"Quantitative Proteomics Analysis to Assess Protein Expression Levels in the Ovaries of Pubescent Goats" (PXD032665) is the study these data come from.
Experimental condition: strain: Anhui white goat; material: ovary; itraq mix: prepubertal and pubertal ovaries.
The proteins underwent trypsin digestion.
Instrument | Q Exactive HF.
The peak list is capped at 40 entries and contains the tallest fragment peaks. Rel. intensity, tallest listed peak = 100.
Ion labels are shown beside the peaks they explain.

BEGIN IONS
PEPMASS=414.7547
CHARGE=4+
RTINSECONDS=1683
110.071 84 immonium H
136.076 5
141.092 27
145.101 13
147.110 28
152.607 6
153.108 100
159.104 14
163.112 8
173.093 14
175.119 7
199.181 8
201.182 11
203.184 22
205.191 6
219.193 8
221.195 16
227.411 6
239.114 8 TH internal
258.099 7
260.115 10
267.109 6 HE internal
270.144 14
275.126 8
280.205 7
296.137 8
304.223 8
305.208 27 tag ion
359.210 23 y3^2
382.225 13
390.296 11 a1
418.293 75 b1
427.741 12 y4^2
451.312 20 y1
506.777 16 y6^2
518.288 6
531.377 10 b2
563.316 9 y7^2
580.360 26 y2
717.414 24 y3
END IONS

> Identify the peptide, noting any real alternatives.
- (itraq8)-IILGTHHEK(itraq8): confident, 99%

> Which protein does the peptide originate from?
Huntingtin interacting protein 1 related (HIP1R, A0A452G171), residues 54 to 62 (shared; other genes: 1).

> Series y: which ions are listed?
y1, y2, y3, y4, y6 and y7.